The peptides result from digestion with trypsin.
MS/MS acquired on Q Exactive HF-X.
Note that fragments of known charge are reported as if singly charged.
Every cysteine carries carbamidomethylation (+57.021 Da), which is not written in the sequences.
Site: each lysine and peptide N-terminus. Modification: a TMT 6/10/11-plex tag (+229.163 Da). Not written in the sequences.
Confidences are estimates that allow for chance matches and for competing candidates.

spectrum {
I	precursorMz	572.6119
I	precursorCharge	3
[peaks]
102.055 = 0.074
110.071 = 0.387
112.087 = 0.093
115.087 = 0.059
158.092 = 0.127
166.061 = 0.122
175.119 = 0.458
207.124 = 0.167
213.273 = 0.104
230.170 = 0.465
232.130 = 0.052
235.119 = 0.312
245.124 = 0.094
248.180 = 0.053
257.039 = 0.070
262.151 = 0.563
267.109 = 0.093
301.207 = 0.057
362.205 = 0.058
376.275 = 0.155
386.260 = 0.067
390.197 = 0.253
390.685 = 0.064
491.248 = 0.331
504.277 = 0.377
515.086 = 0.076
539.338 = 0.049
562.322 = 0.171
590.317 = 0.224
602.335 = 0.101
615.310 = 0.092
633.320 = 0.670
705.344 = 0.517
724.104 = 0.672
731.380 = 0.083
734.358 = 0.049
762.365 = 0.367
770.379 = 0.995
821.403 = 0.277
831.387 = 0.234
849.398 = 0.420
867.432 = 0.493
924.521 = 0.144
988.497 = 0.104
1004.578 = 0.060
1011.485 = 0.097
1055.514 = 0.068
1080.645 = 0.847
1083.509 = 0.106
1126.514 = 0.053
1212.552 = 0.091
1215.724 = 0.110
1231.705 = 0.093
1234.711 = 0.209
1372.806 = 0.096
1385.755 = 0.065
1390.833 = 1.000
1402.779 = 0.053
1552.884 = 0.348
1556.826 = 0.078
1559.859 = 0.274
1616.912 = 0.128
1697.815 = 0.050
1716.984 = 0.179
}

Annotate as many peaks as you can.
  175.119 y1
  262.151 y2
  504.277 y4
  633.320 y5
  770.379 y6
  867.432 y7
  1011.485 y9
  1126.514 y10
  390.197 b1
  491.248 b2
  590.317 b3
  705.344 b4
  762.365 b5
  849.398 b6
  1083.509 b8
  1212.552 b9
  158.092 y1-NH3
  245.124 y2-NH3
  615.310 y5-H2O
  831.387 b6-H2O
  362.205 a1
  562.322 a3
  821.403 a6
  1055.514 a8
  207.124 int. PH-CO
  235.119 int. PH
  267.109 int. HE
  102.055 Imm-E
  110.071 Imm-H
  112.087 Imm-R-NH3
  230.170 intact tag

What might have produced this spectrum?
#1 CTVDGSPHELESR, confident

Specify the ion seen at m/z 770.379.
It is y6 at m/z 770.379: the last 6 residues (HELESR), charge 1+.

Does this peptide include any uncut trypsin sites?
Missed cleavages: none.

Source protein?
Striatin-4 (STRN4, Q9NRL3), residues 337 to 349.

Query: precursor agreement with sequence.
The calculated m/z equals 572.6122; accordingly, the error equals -0.5 ppm.